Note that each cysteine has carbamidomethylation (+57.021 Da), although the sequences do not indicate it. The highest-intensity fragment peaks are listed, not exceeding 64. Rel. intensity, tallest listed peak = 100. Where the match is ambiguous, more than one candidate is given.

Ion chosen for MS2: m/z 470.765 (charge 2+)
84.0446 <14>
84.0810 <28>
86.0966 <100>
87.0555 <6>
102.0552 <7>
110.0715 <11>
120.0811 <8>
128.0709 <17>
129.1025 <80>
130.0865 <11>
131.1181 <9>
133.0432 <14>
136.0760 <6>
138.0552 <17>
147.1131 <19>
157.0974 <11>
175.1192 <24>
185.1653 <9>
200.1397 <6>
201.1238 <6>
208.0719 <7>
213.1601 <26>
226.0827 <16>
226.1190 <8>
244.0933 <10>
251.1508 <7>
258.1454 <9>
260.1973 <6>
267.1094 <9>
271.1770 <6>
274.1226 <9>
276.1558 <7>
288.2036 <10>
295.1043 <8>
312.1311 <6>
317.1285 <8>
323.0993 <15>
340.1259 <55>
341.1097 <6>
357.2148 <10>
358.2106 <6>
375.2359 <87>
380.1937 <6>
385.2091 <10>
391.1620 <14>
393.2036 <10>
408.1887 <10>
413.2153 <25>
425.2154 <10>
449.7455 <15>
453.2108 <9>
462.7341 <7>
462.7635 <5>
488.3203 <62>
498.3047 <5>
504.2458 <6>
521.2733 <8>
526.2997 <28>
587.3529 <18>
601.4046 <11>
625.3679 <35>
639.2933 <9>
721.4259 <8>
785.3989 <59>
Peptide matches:
1) [-18.0106]-ENNLISIR (99%)
Elemental formula: C40H69N13O13 | Matched intensity: 41% | Cleavages seen: 6 of 7 | Observed mass: 939.515 Da | Order not fixed by the main ion series: E1-N2
Fragment annotation: a1 84.0446 | immonium L/I 86.0966 | immonium N 87.0555 | immonium E 102.0552 | y1 175.1192 | b2-18 208.0719 | b2 226.0827 | y2-17 271.1770 | y2 288.2036 | a3 312.1311 | b3-17 323.0993 | b3 340.1259 | y3-17 358.2106 | y3 375.2359 | a4 425.2154 | b4 453.2108 | y4 488.3203 | y5 601.4046

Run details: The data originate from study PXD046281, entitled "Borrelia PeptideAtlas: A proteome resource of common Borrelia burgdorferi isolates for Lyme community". The origin of the sample is Borreliella burgdorferi.